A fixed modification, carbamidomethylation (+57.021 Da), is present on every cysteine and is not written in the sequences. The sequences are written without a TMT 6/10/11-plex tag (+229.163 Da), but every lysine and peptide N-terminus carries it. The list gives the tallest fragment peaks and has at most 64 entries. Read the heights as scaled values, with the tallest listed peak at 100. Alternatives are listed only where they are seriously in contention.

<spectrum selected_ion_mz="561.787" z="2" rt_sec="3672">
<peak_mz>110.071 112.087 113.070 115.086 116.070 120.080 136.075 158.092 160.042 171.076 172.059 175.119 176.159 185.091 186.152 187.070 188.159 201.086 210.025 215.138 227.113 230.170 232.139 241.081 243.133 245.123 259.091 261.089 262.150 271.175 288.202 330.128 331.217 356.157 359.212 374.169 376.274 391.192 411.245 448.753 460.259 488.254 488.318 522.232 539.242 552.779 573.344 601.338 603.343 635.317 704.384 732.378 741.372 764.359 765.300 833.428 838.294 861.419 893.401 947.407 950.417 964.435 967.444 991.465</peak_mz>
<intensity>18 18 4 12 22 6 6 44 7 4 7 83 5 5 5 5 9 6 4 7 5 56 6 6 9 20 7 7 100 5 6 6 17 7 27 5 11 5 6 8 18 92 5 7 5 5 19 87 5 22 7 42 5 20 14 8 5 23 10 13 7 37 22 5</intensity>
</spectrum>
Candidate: EELMESR - near certain
Mods: only the fixed ones | Calculated monoisotopic mass: 1121.5590 Da | Matched intensity: 69% | Protein match: Lamin-B1 (LMNB1, P20700) | Protein positions: 291-297 | Taxon: Homo sapiens | Order not shown by the fragments: none
Peak assignments: 112.09: R-NH3 immonium, 158.09: y1-NH3, 175.12: y1, 215.14: internal EL-CO, 230.17: intact tag, 243.13: internal EL, 245.12: y2-NH3, 261.09: internal ME, 262.15: y2, 331.22: a1, 359.21: b1, 374.17: y3-NH3, 391.19: y3, 460.26: a2, 488.25: b2, 522.23: y4, 552.78: parent-H2O++, 573.34: a3, 601.34: b3, 635.32: y5, 704.38: a4, 732.38: b4, 764.36: y6, 833.43: a5, 861.42: b5

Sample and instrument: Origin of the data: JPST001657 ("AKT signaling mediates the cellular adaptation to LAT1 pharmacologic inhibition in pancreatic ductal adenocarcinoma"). Organism: Homo sapiens. The peptides come from proteins digested with trypsin. For these measurements the instrument was Q Exactive.